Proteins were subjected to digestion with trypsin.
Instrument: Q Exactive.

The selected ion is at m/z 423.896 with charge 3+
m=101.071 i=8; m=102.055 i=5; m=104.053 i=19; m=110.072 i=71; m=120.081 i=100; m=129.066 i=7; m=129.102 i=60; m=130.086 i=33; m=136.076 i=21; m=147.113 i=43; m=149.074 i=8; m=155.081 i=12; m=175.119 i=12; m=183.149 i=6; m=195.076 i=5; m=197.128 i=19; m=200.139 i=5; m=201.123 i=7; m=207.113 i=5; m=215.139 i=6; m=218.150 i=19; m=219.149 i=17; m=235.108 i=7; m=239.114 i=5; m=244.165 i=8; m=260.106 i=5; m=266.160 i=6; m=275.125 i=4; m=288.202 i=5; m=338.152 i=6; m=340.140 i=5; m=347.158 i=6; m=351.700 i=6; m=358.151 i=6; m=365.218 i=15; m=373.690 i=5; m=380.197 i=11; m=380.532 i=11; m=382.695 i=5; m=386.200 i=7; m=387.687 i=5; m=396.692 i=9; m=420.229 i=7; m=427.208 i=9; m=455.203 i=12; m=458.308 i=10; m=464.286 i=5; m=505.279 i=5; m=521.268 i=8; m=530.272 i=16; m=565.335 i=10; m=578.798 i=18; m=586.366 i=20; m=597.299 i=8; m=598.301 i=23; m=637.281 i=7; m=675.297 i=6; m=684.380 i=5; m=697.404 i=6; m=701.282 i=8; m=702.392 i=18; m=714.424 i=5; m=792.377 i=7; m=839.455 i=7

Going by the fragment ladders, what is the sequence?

The neutral mass calculated from the precursor m/z 423.896 and charge 3+ is 1268.666 Da.

y ladder, starting at 19.018 for water plus a proton, read from the C-terminus:
y1 147.113: +128.095 = K
y2 218.150: +71.037 = A
y3 365.218: +147.068 = F
y4 464.286: +99.068 = V
y5 565.335: +101.049 = T
y6 702.392: +137.057 = H
y7 839.455: +137.063 = H
MH+ exceeds the last y ion by 430.22, corresponding to unidentified residues

These steps get as far as {430.22}HHTVFAK, leaving the gaps open.

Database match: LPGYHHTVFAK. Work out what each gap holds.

430.22: LPGY, 430.222 by calculation
Its calculated mass is 1268.667 Da, and the precursor gives 1268.666.

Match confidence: 99%
Explained peaks: imm. F 120.081; imm. H 110.072; y1-H2O 129.102; y1 147.113; y1-NH3 130.086; imm. Y 136.076; y2 218.150; y6 702.392; y10++ 578.798; y9++ 530.272; y3 365.218; int. PG 155.081; int. PGYH 455.203; y5 565.335; y9-H2O++ 521.268; y10+++ 386.200; y7++ 420.229; y2-NH3 201.123; y7 839.455; a2 183.149; int. GYH 358.151; y6++ 351.700; y4 464.286; int. HT 239.114; y2-H2O 200.139; y6-H2O 684.380; int. HH 275.125